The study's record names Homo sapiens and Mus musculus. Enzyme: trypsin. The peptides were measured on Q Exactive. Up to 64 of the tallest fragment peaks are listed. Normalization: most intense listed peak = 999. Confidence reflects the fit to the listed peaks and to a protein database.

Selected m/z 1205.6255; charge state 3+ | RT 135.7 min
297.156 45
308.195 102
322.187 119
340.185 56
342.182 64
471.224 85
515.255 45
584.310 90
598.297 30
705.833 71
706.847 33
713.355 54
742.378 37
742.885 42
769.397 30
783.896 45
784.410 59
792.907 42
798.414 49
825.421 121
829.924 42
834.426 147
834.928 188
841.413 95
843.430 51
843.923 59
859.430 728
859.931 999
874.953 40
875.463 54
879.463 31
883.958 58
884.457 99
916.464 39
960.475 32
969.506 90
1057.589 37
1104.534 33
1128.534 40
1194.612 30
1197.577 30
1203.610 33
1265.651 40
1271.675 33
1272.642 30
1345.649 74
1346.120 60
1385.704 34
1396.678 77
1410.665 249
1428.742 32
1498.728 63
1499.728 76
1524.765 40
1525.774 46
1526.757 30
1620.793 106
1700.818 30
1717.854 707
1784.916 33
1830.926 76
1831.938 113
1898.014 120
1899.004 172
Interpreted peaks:
859.931: y15²⁺ iso1
859.430: y15²⁺
1717.854: y15
1410.665: y12
834.928: b15-NH3²⁺
1899.004: b17 iso1
834.426: b15-H2O²⁺
1898.014: b17
322.187: y2
1831.938: y16 iso1
1620.793: y14
308.195: internal-LPP
884.457: b16-NH3²⁺
841.413: b7
969.506: b8
584.310: b5
471.224: b4
1830.926: y16
705.833: y12²⁺
342.182: b3
883.958: b16-H2O²⁺
340.185: internal-PIE
713.355: b6
843.430: b15²⁺
297.156: internal-PAQ
783.896: b14-H2O²⁺
792.907: b14²⁺
742.885: b13²⁺ iso1
1265.651: b11
1128.534: y9
742.378: b13²⁺
1784.916: b16
1700.818: y15-NH3
Assignment: MPIEIEQKPAQFATTVLPPIPANSFQLESDFR - 99%
Elemental formula: C165H256N40O49S | Theoretical neutral mass: 3613.8491 Da | Matched intensity: 78% | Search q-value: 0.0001 | Source protein: RNA polymerase II-associated protein 3 (RPAP3, Q9H6T3) | Protein positions: 526-557 | Species: Homo sapiens